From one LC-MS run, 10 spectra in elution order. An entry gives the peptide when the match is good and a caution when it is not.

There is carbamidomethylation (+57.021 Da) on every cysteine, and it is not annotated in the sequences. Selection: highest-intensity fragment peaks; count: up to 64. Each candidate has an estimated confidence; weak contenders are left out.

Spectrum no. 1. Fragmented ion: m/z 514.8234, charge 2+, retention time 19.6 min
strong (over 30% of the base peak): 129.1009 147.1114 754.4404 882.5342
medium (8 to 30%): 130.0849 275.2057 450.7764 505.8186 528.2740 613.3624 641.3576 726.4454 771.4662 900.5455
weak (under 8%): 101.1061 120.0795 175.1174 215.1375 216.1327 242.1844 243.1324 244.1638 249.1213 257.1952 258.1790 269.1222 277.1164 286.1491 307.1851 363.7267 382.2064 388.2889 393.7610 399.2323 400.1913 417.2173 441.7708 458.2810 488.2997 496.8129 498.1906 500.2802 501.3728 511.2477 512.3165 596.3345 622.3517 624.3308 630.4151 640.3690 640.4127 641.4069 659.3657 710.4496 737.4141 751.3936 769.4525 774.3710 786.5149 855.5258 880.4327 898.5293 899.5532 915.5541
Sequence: IEREILKK (confidence 0.99)
Peaks accounted for:
882.5342 → b7
129.1009 → y1-H2O
754.4404 → b6
147.1114 → y1
641.3576 → b5
726.4454 → a6
130.0849 → y1-NH3
275.2057 → y2
505.8186 → prec-H2O²⁺
613.3624 → a5
528.2740 → b4
511.2477 → b4-NH3
257.1952 → y2-H2O
242.1844 → int(LK)
399.2323 → b3
624.3308 → b5-NH3
393.7610 → y6²⁺
388.2889 → y3
915.5541 → y7
500.2802 → a4
215.1375 → a2
258.1790 → y2-NH3
286.1491 → int(ER)
441.7708 → b7²⁺
786.5149 → y6
243.1324 → b2
101.1061 → imm(K)
898.5293 → y7-NH3
737.4141 → b6-NH3
458.2810 → y7²⁺
512.3165 → int(REIL)
382.2064 → b3-NH3
501.3728 → y4
630.4151 → y5

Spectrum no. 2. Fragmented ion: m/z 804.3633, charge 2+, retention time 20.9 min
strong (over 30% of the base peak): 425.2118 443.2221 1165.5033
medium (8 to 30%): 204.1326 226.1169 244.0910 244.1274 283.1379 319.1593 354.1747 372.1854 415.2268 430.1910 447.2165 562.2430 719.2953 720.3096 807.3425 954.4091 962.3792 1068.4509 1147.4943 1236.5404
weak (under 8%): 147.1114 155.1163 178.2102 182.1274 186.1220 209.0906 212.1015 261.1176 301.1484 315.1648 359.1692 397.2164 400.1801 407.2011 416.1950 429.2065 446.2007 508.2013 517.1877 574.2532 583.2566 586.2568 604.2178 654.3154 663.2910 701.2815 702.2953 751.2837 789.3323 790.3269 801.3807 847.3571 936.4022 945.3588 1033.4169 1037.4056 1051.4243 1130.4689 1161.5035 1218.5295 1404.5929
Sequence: AGDKAPNFSGTDQDGK (confidence 0.99)
Peaks accounted for:
1165.5033 → y11
443.2221 → b5
425.2118 → b5-H2O
807.3425 → y8
372.1854 → b4
720.3096 → y7
1236.5404 → y12
244.1274 → int(DK)
204.1326 → y2
954.4091 → y9
1147.4943 → y11-H2O
354.1747 → b4-H2O
1068.4509 → y10
447.2165 → y4
319.1593 → y3
430.1910 → y4-NH3
244.0910 → b3
415.2268 → a5
562.2430 → y5
283.1379 → int(APN)
212.1015 → int(PN)
663.2910 → y6
359.1692 → int(PNF)
429.2065 → y4-H2O
301.1484 → y3-H2O
1051.4243 → y10-NH3
702.2953 → y7-H2O
315.1648 → int(DKA)
1218.5295 → y12-H2O
147.1114 → y1
801.3807 → b8
583.2566 → y11²⁺
1404.5929 → b14
446.2007 → int(PNFS)
789.3323 → y8-H2O
186.1220 → y2-H2O
654.3154 → b7
1161.5035 → b12
936.4022 → y9-H2O
574.2532 → y11-H2O²⁺

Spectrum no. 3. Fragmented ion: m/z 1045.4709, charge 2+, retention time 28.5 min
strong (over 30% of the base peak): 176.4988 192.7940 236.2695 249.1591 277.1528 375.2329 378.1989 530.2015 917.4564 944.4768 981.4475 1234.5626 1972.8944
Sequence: YITAEDVGM(+15.99)ETKDMDTVR (confidence 0.40); else YITAEDVGMETKDM(+15.99)DTVR (confidence 0.15); else something unlisted (confidence 0.45)
Peaks accounted for (best match):
375.2329 → y3
249.1591 → a2
277.1528 → b2
378.1989 → b3

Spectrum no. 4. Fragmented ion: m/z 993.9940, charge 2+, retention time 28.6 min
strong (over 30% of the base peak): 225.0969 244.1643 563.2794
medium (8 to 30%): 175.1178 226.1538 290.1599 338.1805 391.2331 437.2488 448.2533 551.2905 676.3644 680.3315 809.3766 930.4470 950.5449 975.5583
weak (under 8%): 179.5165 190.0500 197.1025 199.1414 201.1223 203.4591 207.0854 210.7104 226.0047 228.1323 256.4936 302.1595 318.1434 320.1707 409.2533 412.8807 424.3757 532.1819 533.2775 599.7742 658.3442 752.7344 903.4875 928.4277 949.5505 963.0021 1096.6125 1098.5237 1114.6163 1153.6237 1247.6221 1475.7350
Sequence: HSLVNEEM(+15.99)KNIIDGFPK (confidence 0.99)
Peaks accounted for:
244.1643 → y2
225.0969 → b2
563.2794 → y5
809.3766 → b7
338.1805 → b3
448.2533 → y4
226.1538 → y2-H2O
437.2488 → b4
676.3644 → y6
680.3315 → b6
551.2905 → b5
391.2331 → y3
903.4875 → y8
197.1025 → a2
320.1707 → b3-H2O
409.2533 → a4
201.1223 → int(SL)
1114.6163 → y10-CH4SO
207.0854 → b2-H2O
1475.7350 → b13-CH4SO
599.7742 → b10²⁺
533.2775 → b5-H2O
228.1323 → int(NI)

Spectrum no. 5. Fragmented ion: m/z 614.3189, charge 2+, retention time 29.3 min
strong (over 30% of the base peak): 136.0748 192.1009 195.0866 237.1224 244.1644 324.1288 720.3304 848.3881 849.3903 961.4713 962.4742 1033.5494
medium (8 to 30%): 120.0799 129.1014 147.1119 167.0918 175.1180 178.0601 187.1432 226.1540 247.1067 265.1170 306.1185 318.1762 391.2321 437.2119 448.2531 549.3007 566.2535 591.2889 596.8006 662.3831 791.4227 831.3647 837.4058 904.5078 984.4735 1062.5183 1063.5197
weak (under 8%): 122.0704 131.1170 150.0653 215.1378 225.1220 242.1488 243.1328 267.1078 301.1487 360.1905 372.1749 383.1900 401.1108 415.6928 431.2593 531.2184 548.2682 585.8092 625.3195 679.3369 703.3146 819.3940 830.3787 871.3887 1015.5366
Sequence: GHELEITGFPK (confidence 0.99)
Peaks accounted for:
195.0866 → b2
244.1644 → y2
324.1288 → b3
1033.5494 → y9
904.5078 → y8
167.0918 → a2
1063.5197 → b10-H2O
226.1540 → y2-H2O
791.4227 → y7
187.1432 → int(IT-CO)
129.1014 → y1-H2O
120.0799 → imm(F)
147.1119 → y1
549.3007 → y5
566.2535 → b5
306.1185 → b3-H2O
837.4058 → b8
662.3831 → y6
448.2531 → y4
391.2321 → y3
437.2119 → b4
984.4735 → b9
679.3369 → b6
215.1378 → int(IT)
819.3940 → b8-H2O
585.8092 → y10²⁺
1015.5366 → y9-H2O
225.1220 → int(EL-H2O)
243.1328 → int(EL)
372.1749 → int(ELE)
267.1078 → int(HE)

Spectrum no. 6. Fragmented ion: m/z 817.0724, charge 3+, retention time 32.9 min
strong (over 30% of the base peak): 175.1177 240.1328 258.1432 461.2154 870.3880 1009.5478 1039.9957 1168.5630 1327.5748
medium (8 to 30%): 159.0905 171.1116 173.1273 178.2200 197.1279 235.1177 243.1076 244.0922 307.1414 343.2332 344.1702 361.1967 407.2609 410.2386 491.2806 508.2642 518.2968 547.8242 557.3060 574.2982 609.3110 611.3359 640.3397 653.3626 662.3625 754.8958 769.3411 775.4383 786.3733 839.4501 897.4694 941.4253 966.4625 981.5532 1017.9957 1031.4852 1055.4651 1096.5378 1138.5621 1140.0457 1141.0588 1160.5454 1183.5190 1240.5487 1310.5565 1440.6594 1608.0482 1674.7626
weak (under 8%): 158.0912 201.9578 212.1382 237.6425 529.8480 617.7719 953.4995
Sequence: LGSIFTRPHLSGGANATCTFWR (confidence 0.99)
Peaks accounted for:
1039.9957 → y18²⁺
1327.5748 → y12
258.1432 → b3
240.1328 → b3-H2O
1168.5630 → y21²⁺
870.3880 → y6
175.1177 → y1
1009.5478 → b9
1055.4651 → y8
171.1116 → b2
981.5532 → a9
1031.4852 → y18-NH3²⁺
1240.5487 → y11
941.4253 → y7
966.4625 → y17²⁺
769.3411 → y5
775.4383 → b7
1096.5378 → y19²⁺
235.1177 → int(PH)
159.0905 → imm(W)
1140.0457 → y20²⁺
1674.7626 → y15
1440.6594 → y13
609.3110 → y4
662.3625 → b13²⁺
1183.5190 → y10
1310.5565 → y12-NH3
344.1702 → y2-NH3
361.1967 → y2
508.2642 → y3
243.1076 → int(GAN)
754.8958 → b15²⁺
518.2968 → b5
158.0912 → y1-NH3

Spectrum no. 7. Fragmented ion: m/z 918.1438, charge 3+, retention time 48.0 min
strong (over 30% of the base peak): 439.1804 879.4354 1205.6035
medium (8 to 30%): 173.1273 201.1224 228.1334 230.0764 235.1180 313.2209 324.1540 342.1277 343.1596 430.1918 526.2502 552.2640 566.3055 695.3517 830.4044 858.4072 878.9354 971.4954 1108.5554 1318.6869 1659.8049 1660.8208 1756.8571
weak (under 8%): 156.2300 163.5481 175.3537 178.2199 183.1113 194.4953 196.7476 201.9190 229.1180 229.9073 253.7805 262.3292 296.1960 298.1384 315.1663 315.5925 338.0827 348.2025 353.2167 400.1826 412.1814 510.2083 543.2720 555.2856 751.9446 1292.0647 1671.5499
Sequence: ISINDIGIGIPPEDIPHLYEPFFR (confidence 0.90)
Peaks accounted for:
1205.6035 → y9
439.1804 → int(PPED)
879.4354 → y14²⁺ iso1
878.9354 → y14²⁺
566.3055 → y4
1318.6869 → y10
342.1277 → int(PED)
1756.8571 → y14
552.2640 → int(PPEDI)
343.1596 → int(IND)
858.4072 → y6
201.1224 → b2
971.4954 → y7
173.1273 → a2
830.4044 → y13²⁺
430.1918 → int(SIND)
1660.8208 → y13 iso1
228.1334 → int(IN)
324.1540 → int(PPE)
1108.5554 → y8
235.1180 → int(PH)
1659.8049 → y13
230.0764 → int(ND)
526.2502 → b5-NH3
695.3517 → y5
296.1960 → b3-H2O
183.1113 → b2-H2O
400.1826 → int(NDIG)
543.2720 → b5
229.1180 → int(DI)
315.1663 → int(SIN)
348.2025 → int(IPH)

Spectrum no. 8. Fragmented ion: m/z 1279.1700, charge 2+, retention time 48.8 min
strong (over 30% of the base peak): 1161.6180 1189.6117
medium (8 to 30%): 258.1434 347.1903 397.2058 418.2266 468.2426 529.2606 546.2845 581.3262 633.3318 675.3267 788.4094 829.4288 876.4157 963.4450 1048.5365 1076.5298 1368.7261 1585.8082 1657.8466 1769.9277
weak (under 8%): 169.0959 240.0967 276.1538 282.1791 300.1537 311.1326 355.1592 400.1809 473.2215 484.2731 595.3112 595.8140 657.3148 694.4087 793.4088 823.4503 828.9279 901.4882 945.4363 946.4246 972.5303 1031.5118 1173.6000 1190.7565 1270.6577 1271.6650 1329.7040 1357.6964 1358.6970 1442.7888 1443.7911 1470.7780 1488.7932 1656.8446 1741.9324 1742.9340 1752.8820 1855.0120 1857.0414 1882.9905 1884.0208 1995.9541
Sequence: RFSLEGGESIIPALDALIEQAAEK (confidence 0.99)
Peaks accounted for:
1189.6117 → b11
1161.6180 → a11
397.2058 → int(PALD)
1076.5298 → b10
468.2426 → int(PALDA)
1585.8082 → b15
347.1903 → y3
418.2266 → y4
1048.5365 → a10
1368.7261 → y13
581.3262 → int(PALDAL)
788.4094 → y7
876.4157 → b8
675.3267 → y6
529.2606 → y5-NH3
1769.9277 → b17
546.2845 → y5
258.1434 → y2-H2O
963.4450 → b9
829.4288 → b16²⁺ iso1
633.3318 → b5
972.5303 → y9
1470.7780 → b14
1742.9340 → a17 iso1
1358.6970 → b13 iso1
1741.9324 → a17
276.1538 → y2
828.9279 → b16²⁺
793.4088 → b15²⁺
945.4363 → b9-H2O
1443.7911 → a14 iso1
1357.6964 → b13
1329.7040 → a13
946.4246 → b9-NH3
282.1791 → int(IPA)
901.4882 → y8
657.3148 → y6-H2O
300.1537 → int(LEG)
1271.6650 → y12
1656.8446 → b16
484.2731 → int(LIEQ)
1442.7888 → a14
1270.6577 → prec-NH3²⁺
169.0959 → int(PA)
400.1809 → int(EQAA)

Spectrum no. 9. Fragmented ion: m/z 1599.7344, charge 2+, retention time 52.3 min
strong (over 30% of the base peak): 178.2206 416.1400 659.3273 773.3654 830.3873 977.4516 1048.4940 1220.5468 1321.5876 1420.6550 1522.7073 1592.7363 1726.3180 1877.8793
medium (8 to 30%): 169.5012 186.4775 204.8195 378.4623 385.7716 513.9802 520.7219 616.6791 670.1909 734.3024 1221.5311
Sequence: DANDVSMYLLAEANVATVTGDAFGNPNCIR (confidence 0.90)
Peaks accounted for:
1048.4940 → y9
1321.5876 → y12
659.3273 → y5
1592.7363 → y15
416.1400 → b4
830.3873 → y7
1220.5468 → y11
1420.6550 → y13
1877.8793 → b18
977.4516 → y8
773.3654 → y6

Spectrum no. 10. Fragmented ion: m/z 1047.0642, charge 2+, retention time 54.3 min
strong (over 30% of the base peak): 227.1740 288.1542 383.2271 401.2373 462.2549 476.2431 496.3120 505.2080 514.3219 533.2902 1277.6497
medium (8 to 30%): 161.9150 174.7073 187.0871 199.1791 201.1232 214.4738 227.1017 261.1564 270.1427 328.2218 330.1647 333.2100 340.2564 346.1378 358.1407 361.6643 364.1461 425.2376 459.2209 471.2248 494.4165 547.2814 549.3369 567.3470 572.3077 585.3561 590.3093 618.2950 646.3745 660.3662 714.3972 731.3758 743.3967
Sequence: LLFSEILPEMFLLASQNK (confidence 0.90)
Peaks accounted for:
1277.6497 → y11
227.1740 → b2
505.2080 → int(PEMF)
476.2431 → y4
547.2814 → y5
346.1378 → int(FSE-H2O)
330.1647 → int(SEI)
572.3077 → b5-H2O
199.1791 → a2
358.1407 → int(PEM)
261.1564 → y2
364.1461 → int(FSE)
731.3758 → int(PEMFLL)
590.3093 → b5
459.2209 → y4-NH3
471.2248 → int(LPEM)
660.3662 → y6
618.2950 → int(PEMFL)
743.3967 → y13-H2O²⁺

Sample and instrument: The sample derives from Flavobacterium johnsoniae UW101. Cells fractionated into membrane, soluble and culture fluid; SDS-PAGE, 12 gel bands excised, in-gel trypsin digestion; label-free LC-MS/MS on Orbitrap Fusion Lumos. The sample: strain: UW101; material: soluble fraction; extract: SDS-PAGE gel bands, trypsin digest. Protein digestion was performed with trypsin. Instrument of acquisition: Orbitrap Fusion Lumos.